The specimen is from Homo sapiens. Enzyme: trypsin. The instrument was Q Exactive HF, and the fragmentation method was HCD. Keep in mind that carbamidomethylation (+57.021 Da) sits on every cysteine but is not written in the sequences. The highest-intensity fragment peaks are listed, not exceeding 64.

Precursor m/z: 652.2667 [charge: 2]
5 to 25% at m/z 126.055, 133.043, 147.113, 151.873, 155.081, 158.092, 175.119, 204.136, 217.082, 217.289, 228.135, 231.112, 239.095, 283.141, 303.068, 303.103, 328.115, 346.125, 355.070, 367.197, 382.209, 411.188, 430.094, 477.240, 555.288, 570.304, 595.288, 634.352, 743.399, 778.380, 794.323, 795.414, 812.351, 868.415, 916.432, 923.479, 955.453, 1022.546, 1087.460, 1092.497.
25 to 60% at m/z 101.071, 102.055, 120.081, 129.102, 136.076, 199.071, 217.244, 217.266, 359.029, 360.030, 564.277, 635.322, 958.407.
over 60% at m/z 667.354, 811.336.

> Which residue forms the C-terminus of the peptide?
R = arginine.

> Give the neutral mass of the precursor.
1302.519 Da, calculated as (m/z − 1.00728) × 2.

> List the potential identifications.
ESEFCSSSNTR
Confidence: 0.99
Also possible: none in contention

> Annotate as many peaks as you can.
  102.055 a1
  120.081 imm F
  133.043 imm C(cam)
  158.092 y1-NH3
  175.119 y1
  199.071 b2-H2O
  217.082 b2
  328.115 b3-H2O
  346.125 b3
  477.240 y4
  564.277 y5
  811.336 y7
  958.407 y8
  1087.460 y9
Likely interfering peptide: GPQVQQPPPSNR, 2+, precursor 652.84. Ions: b2 155.081, b3 283.141, b4 382.209, y5 570.304, y6 667.354, y7 795.414, y9 1022.546